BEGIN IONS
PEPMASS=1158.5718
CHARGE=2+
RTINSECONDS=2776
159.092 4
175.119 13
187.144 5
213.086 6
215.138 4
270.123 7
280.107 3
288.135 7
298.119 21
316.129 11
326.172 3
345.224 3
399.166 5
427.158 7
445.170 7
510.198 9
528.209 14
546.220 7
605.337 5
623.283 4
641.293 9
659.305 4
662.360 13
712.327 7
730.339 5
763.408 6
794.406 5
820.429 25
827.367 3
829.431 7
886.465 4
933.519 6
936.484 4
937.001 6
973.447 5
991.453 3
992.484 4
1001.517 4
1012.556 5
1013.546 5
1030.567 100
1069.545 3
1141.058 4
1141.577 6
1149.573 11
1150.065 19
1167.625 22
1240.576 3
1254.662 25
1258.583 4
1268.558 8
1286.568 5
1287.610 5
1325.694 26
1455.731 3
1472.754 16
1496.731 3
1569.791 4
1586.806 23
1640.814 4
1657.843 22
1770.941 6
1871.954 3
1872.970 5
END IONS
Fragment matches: 175.119 -> y1 | 345.224 -> y3 | 605.337 -> y5 | 662.360 -> y6 | 763.408 -> y7 | 820.429 -> y8 | 933.519 -> y9 | 1030.567 -> y10 | 1167.625 -> y11 | 1254.662 -> y12 | 1325.694 -> y13 | 1472.754 -> y14 | 1586.806 -> y15 | 1657.843 -> y16 | 829.431 -> y16^2+ | 1770.941 -> y17 | 1871.954 -> y18 | 936.484 -> y18^2+ | 316.129 -> b2 | 445.170 -> b3 | 546.220 -> b4 | 659.305 -> b5 | 730.339 -> b6 | 991.453 -> b8 | 1286.568 -> b11 | 1496.731 -> b13 | 1012.556 -> y10-H2O | 1013.546 -> y10-NH3 | 1455.731 -> y14-NH3 | 1569.791 -> y15-NH3 | 1640.814 -> y16-NH3 | 298.119 -> b2-H2O | 427.158 -> b3-H2O | 528.209 -> b4-H2O | 641.293 -> b5-H2O | 712.327 -> b6-H2O | 827.367 -> b7-NH3 | 973.447 -> b8-H2O | 1268.558 -> b11-H2O | 288.135 -> a2 | 1258.583 -> a11 | 1149.573 -> precursor-H2O^2+ | 1150.065 -> precursor-NH3^2+ | 187.144 -> TL-CO internal | 215.138 -> TL internal | 159.092 -> imm. W | 1872.970 -> y18 13C
Candidate: EWETLANFASHPIGTGPYAVR (firm, 99%)
Formula: C106H154N28O31 | Monoisotopic mass: 2315.1335 Da | Mass error: -1.9 ppm | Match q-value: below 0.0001 | Neutral mass: 2315.129 Da

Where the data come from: The sample derives from Salmonella enterica subsp. enterica serovar Cerro. Conditions of this sample: strain: Cerro 87; material: cell lysate pull-down; medium: LB; treatment: PT-modified DNA probe B12 pull-down. Proteins were digested with trypsin. Acquired on Q Exactive.